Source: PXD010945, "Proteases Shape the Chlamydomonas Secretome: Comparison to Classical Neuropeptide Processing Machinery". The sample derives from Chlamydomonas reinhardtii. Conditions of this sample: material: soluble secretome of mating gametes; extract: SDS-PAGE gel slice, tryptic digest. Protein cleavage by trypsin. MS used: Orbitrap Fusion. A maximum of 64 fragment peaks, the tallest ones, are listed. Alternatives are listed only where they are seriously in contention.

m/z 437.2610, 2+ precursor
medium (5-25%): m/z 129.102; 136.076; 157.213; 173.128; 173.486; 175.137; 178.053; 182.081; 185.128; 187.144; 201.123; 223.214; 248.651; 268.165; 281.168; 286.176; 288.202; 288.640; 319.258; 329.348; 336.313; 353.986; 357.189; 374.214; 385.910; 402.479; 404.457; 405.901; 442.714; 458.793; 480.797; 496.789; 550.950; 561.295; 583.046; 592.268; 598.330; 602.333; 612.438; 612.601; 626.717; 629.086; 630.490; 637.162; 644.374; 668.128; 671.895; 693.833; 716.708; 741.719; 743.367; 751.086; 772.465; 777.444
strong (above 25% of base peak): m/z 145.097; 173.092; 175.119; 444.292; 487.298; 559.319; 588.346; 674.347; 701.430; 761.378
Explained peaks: 588.35 -> y(5) | 701.43 -> y(6) | 145.10 -> a(2) | 173.09 -> b(2) | 487.30 -> y(4) | 175.12 -> y(1) | 374.21 -> y(3) | 772.47 -> y(7) | 286.18 -> b(3) | 268.17 -> b(3)-H2O | 357.19 -> y(3)-NH3
Best candidate: TALTLQAR (99%)
PTMs: none
Calculated monoisotopic mass: 872.5080 Da
Mass error: -0.6 ppm
Bond coverage: 6 of 7
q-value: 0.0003
Protein match: USP domain-containing protein (CHLRE_12g508250v5, A0A2K3D2Q9)
Position in protein: 1187-1194
Protein's organism: Chlamydomonas reinhardtii
Measured neutral mass: 872.507 Da
Residues whose order the peaks leave open: Q6-A7
Probably co-isolated: ISDDLGVR/2 at m/z 437.73, with 201.12 -> b(2) | 444.29 -> y(4) | 559.32 -> y(5) | 674.35 -> y(6) | 761.38 -> y(7)